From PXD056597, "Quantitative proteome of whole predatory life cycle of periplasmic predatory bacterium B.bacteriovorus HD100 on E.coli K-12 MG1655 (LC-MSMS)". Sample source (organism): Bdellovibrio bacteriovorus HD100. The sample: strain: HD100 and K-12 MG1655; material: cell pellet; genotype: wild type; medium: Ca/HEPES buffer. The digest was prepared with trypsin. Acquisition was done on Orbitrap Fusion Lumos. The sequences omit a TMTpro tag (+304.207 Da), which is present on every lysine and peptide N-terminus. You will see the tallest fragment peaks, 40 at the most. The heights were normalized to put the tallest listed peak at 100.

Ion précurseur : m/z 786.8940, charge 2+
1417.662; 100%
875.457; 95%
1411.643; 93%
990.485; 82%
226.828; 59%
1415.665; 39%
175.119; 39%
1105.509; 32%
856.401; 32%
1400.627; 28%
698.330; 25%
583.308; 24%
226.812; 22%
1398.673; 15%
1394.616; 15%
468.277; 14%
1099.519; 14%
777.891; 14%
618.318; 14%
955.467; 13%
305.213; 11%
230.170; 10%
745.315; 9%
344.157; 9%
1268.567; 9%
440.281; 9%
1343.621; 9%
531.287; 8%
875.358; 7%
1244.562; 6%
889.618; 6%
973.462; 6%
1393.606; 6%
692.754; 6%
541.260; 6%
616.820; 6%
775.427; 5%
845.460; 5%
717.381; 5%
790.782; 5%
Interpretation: YDDSAVSGIADR [very strong, 99%]
PTMs: only the fixed ones | Elemental formula: C60[13C]7H106N16[15N]2O25 | Precursor error: -1.1 ppm | Backbone bonds with an ion: 8 of 11 | From protein: EF-hand domain-containing protein (Bd2723, Q6MJP7)
Ion assignments:
y(1) 175.119
y(5) 531.287
y(6) 618.318
y(7) 717.381
y(9) 875.457
y(10) 990.485
y(11) 1105.509
b(1) 468.277
b(2) 583.308
b(3) 698.330
b(5) 856.401
b(6) 955.467
b(8) 1099.519
b(11) 1398.673
y(3)-NH3 344.157
y(10)-NH3 973.462
a(1) 440.281
p-H2O²⁺ 777.891
tag ion 305.213